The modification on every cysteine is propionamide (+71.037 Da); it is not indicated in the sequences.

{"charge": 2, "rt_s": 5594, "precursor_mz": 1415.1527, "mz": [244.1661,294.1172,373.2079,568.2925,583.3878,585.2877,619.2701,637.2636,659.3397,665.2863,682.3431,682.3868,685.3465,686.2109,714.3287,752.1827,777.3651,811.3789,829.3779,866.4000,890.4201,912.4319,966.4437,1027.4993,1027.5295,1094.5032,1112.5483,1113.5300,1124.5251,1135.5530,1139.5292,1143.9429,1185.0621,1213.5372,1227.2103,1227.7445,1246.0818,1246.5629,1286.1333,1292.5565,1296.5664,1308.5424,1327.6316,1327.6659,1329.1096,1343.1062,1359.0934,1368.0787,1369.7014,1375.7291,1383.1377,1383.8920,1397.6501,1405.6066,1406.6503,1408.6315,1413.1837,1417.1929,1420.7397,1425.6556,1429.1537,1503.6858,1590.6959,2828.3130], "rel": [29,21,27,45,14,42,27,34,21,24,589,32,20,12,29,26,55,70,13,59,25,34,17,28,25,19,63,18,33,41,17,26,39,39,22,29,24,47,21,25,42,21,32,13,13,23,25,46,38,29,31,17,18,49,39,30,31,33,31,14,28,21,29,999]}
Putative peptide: TAMSSWLSTFTTSTSQSLTEPPDEKP
Probability: 0.90
Competing matches: n/a
PTMs: none
Elemental formula: C122H189N29O46S
Calculated monoisotopic mass: 2828.3062 Da
Precursor error: -5.4 ppm
Cleavages seen: 11 of 25
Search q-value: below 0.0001
From protein: Late secretory pathway protein AVL9 homolog (AVL9, Q8NBF6)
Protein positions: 623-648
Taxon: Homo sapiens
Measured neutral mass: 2828.291 Da
Order taken from the database: T1-A2, M3-L7, S8-T11, T12-T14, S15-Q16, S17-L18, P22-D23, K25-P26
Matched peaks: 244.1661 = y2 | 373.2079 = y3 | 585.2877 = y5 | 682.3431 = y6 | 777.3651 = b7 | 811.3789 = y7 | 912.4319 = y8 | 1094.5032 = b10-18 | 1112.5483 = y10 | 1213.5372 = b11 | 1327.6316 = y12 | 1329.1096 = y24^2 | 1406.6503 = precursor-17^2

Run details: Source organism: Homo sapiens. The sample: material: cerebral cortex; clinical group: chronic traumatic encephalopathy; extract: sarkosyl-insoluble fraction. Digestion enzyme: trypsin. MS instrument: timsTOF Pro.